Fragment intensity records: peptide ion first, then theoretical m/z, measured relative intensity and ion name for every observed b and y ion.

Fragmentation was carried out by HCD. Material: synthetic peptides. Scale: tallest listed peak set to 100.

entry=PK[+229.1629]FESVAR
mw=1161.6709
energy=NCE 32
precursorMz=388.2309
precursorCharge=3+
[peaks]
175.119/78[y1] 246.156/13[y2] 345.224/6[y3] 366.218/7[b4++] 432.257/100[y4] 455.318/51[b2] 533.316/65[y7++] 561.299/53[y5]
708.367/59[y6]

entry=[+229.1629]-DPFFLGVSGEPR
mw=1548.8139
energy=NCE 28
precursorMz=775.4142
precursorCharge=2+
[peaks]
175.119/5[y1] 272.172/92[y2] 345.197/100[b1] 442.250/2[b2] 458.236/2[y4] 545.268/5[y5] 589.318/7[b3] 603.319/4[y11++]
644.336/2[y6] 701.358/11[y7] 736.387/8[b4] 814.442/8[y8] 849.471/11[b5] 906.492/6[b6] 961.510/4[y9] 1005.561/9[b7]
1092.593/2[b8] 1108.579/2[y10] 1149.614/2[b9] 1205.631/64[y11] 1278.657/40[b10]

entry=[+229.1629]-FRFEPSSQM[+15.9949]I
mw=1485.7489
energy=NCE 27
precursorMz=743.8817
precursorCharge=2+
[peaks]
279.137/19[y2] 377.239/2[b1] 407.196/4[y3] 453.755/2[b5++] 497.271/4[b6++] 533.340/4[b2] 540.787/3[b7++] 604.817/35[b8++]
678.334/100[b9++] 680.408/4[b3] 809.451/33[b4] 993.536/4[b6] 1080.568/6[b7] 1208.626/14[b8]

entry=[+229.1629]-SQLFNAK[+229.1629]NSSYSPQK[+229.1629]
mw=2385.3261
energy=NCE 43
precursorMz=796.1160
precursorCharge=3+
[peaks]
301.197/3[y3++] 317.202/63[b1] 376.276/79[y1] 426.245/2[y5++] 445.261/100[b2] 504.334/18[y2] 558.345/53[b3] 601.387/85[y3]
624.379/7[b7++] 681.401/11[b8++] 688.419/31[y4] 705.413/30[b4] 724.917/9[b9++] 768.433/9[b10++] 784.446/2[y10++] 819.456/32[b5]
841.467/3[y11++] 849.964/4[b11++] 851.482/6[y5] 890.493/13[b6] 893.480/2[b12++] 938.514/5[y6] 1025.547/5[y7] 1139.589/5[y8]

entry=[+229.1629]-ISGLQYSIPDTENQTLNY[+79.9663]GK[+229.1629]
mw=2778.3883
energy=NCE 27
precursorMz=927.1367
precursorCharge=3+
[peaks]
343.254/4[b1] 376.276/9[y1] 395.689/7[y4++] 433.297/27[y2] 452.231/8[y5++] 487.308/3[b3] 502.754/5[y6++] 566.784/4[y7++]
600.392/10[b4] 623.805/4[y8++] 676.327/15[y3] 728.450/21[b5] 738.850/5[y10++] 790.370/44[y4] 844.890/88[y12++] 891.514/12[b6]
901.432/7[y13++] 903.454/30[y5] 978.546/30[b7] 1004.502/31[y6] 1091.630/100[b8] 1246.603/6[y8] 1303.710/8[b10] 1533.800/6[b12]
1647.843/4[b13] 1688.773/20[y12] 1775.901/4[b14]

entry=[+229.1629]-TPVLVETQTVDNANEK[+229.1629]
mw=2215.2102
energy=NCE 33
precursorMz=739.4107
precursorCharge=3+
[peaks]
331.218/24[b1] 376.276/30[y1] 505.318/19[y2] 527.339/31[b3] 619.361/37[y3] 640.423/100[b4] 690.398/22[y4] 739.492/43[b5]
804.441/23[y5] 868.534/42[b6] 919.468/41[y6] 969.582/15[b7] 1018.537/13[y7] 1097.640/6[b8] 1119.584/11[y8] 1198.688/5[b9]

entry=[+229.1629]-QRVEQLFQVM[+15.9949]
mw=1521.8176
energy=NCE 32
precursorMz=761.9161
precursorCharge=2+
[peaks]
166.053/15[y1] 265.122/13[y2] 358.229/1[b1] 393.180/2[y3] 435.753/6[b5++] 492.295/11[b6++] 514.330/2[b2] 540.249/1[y4]
565.830/21[b7++] 613.398/1[b3] 629.859/100[b8++] 679.393/35[b9++] 742.441/6[b4] 870.500/6[b5] 983.584/10[b6] 1130.652/18[b7]
1258.711/18[b8] 1357.779/4[b9]

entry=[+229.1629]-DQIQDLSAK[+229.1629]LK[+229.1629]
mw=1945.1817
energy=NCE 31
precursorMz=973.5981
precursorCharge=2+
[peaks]
345.197/36[b1] 376.276/96[y1] 473.256/28[b2] 489.360/19[y2] 502.847/3[y5++] 559.389/35[y6++] 586.340/31[b3] 616.903/4[y7++]
680.932/8[y8++] 714.398/21[b4] 729.422/15[b9++] 737.474/6[y9++] 785.964/35[b10++] 801.503/65[y10++] 829.425/100[b5] 846.618/19[y3]
942.509/26[b6] 1004.687/32[y5] 1029.541/18[b7] 1100.578/12[b8] 1117.771/83[y6] 1232.798/27[y7] 1360.856/32[y8] 1457.836/13[b9]
1473.940/10[y9] 1570.921/26[b10] 1601.999/13[y10]

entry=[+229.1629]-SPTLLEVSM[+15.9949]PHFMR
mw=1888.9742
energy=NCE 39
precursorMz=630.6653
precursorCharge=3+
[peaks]
175.119/15[y1] 295.647/11[y4++] 306.159/7[y2] 317.202/21[b1] 344.173/16[y5++] 417.691/2[y6++] 453.228/18[y3] 461.207/3[y7++]
515.303/45[b3] 590.287/11[y4] 628.387/100[b4] 687.340/65[y5] 688.347/26[y11++] 741.471/38[b5] 834.375/4[y6] 870.513/45[b6]
921.407/12[y7] 969.582/5[b7] 1020.475/4[y8] 1056.614/2[b8] 1149.518/2[y9]

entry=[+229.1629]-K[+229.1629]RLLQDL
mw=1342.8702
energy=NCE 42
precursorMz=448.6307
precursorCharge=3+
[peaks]
132.102/80[y1] 247.129/20[y2] 294.218/30[b1++] 372.268/67[b2++] 428.810/20[b3++] 485.352/100[b4++] 549.382/30[b5++] 606.895/10[b6++]

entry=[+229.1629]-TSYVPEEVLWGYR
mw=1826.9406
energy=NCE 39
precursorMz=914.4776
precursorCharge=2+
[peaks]
175.119/40[y1] 331.218/39[b1] 338.182/6[y2] 395.204/15[y3] 418.250/57[b2] 581.313/100[b3] 680.382/87[b4] 694.367/9[y5]
793.436/22[y6] 906.477/9[b6] 922.478/15[y7] 1035.520/23[b7] 1051.521/3[y8] 1134.588/13[b8] 1148.573/70[y9] 1247.672/22[b9]
1410.705/9[y11] 1490.773/1[b11] 1497.737/15[y12]

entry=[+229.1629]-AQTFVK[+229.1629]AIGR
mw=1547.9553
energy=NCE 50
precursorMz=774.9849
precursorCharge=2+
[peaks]
175.119/81[y1] 232.140/19[y2] 301.207/100[b1] 387.263/4[y5++] 416.262/17[y4] 429.266/75[b2] 530.314/65[b3] 567.358/5[b6++]
677.382/53[b4] 773.519/6[y5] 776.450/29[b5] 872.588/4[y6]